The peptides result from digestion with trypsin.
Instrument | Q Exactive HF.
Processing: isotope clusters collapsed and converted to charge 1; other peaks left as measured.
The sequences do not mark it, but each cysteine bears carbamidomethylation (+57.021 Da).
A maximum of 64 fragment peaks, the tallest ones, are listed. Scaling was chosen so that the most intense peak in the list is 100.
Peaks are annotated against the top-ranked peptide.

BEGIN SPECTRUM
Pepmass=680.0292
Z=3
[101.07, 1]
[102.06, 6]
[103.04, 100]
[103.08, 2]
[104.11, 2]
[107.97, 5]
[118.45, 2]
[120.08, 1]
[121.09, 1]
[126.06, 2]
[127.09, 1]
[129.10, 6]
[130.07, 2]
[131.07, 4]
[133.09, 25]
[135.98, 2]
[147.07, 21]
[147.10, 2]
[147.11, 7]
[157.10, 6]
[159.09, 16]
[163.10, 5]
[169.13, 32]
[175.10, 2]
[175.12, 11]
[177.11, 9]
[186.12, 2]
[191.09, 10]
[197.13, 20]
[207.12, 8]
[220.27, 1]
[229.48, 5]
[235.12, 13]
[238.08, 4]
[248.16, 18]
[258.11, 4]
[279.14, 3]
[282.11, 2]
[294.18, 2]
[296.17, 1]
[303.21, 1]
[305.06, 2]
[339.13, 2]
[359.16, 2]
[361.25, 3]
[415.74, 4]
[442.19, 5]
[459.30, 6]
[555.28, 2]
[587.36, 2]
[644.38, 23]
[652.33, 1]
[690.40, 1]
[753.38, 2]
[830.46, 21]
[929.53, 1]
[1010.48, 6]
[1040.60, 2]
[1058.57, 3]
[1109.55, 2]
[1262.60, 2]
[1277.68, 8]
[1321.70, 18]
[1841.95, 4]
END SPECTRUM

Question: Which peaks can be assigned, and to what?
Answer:
  175.12 y1 +R
  303.21 y2 +K
  459.30 y4 +GV
  587.36 y5 +Q
  644.38 y6 +G
  830.46 y7 +W
  415.74 y7 2+
  929.53 y8 +V
  1058.57 y9 +E
  1841.95 y16
  197.13 b2 +VP
  294.18 b3 +P
  1109.55 b10
  169.13 a2
  359.16 int TQE
  442.19 int PSQE
  555.28 int PSQEL
  652.33 int PPSQEL
  101.07 imm(Q)
  102.06 imm(E)
  159.09 imm(W)

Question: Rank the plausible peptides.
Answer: VPPSQELTQEVWGQGVKR (prob. 99%)

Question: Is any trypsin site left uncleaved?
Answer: The peptide has 1, after K17.